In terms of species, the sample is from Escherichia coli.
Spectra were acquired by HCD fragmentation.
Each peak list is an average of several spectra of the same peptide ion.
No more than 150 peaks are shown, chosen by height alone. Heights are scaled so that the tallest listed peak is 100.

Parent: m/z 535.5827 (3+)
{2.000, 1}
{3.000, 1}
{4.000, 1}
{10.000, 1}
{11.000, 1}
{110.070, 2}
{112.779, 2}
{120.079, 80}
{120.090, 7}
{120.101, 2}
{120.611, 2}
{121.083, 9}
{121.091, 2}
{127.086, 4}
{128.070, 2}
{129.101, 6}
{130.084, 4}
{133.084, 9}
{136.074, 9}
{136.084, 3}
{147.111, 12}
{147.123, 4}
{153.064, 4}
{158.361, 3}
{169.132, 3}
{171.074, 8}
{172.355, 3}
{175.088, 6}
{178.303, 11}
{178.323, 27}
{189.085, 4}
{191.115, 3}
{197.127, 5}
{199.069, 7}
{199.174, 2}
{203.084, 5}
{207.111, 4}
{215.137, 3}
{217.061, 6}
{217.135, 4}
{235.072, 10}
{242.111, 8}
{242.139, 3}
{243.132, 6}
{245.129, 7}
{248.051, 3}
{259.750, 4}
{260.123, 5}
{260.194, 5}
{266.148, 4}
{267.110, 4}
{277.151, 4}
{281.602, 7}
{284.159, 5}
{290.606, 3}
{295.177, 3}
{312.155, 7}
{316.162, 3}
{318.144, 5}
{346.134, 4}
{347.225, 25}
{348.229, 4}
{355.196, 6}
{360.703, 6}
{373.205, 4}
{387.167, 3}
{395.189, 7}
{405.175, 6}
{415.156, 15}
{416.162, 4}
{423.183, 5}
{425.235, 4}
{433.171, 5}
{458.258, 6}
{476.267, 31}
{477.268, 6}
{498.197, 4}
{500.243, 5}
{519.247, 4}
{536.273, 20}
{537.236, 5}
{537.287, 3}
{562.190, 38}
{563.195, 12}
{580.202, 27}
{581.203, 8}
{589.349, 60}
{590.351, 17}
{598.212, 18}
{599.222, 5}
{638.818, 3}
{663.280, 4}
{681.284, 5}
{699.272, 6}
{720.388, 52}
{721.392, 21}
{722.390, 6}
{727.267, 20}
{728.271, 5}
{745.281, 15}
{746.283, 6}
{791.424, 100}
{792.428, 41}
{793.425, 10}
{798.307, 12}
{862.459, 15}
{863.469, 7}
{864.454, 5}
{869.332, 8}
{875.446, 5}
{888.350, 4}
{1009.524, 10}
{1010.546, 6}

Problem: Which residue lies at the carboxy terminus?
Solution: K, that is, lysine.

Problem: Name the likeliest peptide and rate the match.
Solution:
- E(-18.01)SFSM(+15.99)FAAM(+15.99)LESLK, probability 0.99

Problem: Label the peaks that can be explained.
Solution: 120.079 is F immonium; 129.101 is y1-H2O+; 130.084 is y1-NH3+; 147.111 is y1+; 171.074 is a2+; 199.069 is b2+; 215.137 is int(LE-CO); 217.061 is int(SM(+15.99)-H2O); 235.072 is int(SM(+15.99)); 243.132 is int(LE); 260.194 is y2+; 295.177 is y5++; 318.144 is a3+; 346.134 is b3+; 347.225 is y3+; 348.229 is y3+ 13C; 405.175 is a4+; 415.156 is b4-H2O+; 416.162 is b4-H2O+ 13C; 433.171 is b4+; 458.258 is y4-H2O+; 476.267 is y4+; 477.268 is y4+ 13C; 562.190 is b5-H2O+; 563.195 is b5-H2O+ 13C; 580.202 is b5+; 581.203 is b5+ 13C; 589.349 is y5+; 590.351 is y5+ 13C; 663.280 is b6-CH4SO+; 699.272 is a6+; 727.267 is b6+; 728.271 is b6+ 13C; 798.307 is b7+; 869.332 is b8+